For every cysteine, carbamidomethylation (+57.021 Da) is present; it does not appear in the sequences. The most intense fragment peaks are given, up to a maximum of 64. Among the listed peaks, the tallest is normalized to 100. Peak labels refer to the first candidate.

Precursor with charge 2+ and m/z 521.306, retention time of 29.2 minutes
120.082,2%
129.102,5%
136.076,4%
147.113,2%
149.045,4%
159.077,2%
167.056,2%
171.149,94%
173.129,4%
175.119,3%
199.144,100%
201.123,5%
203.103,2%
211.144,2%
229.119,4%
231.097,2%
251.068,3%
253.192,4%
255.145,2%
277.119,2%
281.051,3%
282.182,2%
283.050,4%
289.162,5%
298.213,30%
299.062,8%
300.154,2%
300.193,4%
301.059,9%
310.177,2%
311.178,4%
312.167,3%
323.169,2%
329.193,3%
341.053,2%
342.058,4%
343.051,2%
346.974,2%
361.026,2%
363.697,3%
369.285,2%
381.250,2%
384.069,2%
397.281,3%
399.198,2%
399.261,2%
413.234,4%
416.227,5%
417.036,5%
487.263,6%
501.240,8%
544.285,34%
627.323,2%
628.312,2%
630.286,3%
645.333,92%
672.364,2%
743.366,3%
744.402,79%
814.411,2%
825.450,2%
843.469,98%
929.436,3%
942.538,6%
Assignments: y1 +R (175.12), y3 +GP (329.19), y4 +S (416.23), y5 +A (487.26), y6 +G (544.29), y7 +T (645.33), y7++ (323.17), y8 +V (744.40), y9 +V (843.47), y10 +V (942.54), b2 +VV (199.14), b3 +V (298.21), b4 +V (397.28), y2-NH3 (255.15), y3-NH3 (312.17), y4-NH3 (399.20), y7-H2O (627.32), y7-NH3 (628.31), y8-H2O++ (363.70), y9-H2O++ (413.23), a2 (171.15), a4 (369.29), internal-TG (159.08), internal-VT-CO (173.13), internal-VT (201.12), internal-VVT-H2O (282.18), internal-VVT (300.19), internal-VVVT (399.26)
Likeliest peptide: VVVVTGASGPR [confident]
Modifications: none
Elemental formula: C45H80N14O14
Calculated monoisotopic mass: 1040.5978 Da
Matched intensity: 83%
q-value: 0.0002
From protein: DNA, SC012 (AO090012000287, Q2UD76)
Residues whose order the peaks leave open: G9-P10
Another precursor seems to contribute: LDALEPDNR, charge 2, m/z 521.77; its peaks: b2 (229.12), y2 (289.16), b3 (300.15), y4 (501.24), y5 (630.29), y6 (743.37), y7 (814.41), y8 (929.44)

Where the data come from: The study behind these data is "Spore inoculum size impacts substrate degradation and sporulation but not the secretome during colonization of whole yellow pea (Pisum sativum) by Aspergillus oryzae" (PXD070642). The study covers Lathyrus oleraceus and Aspergillus oryzae RIB40. Experimental condition: material: aqueous extract of colonized pea; time: 7 days; medium: whole yellow pea (solid-state fermentation). Digestion was done with trypsin. The peptides were measured on Orbitrap Exploris 480.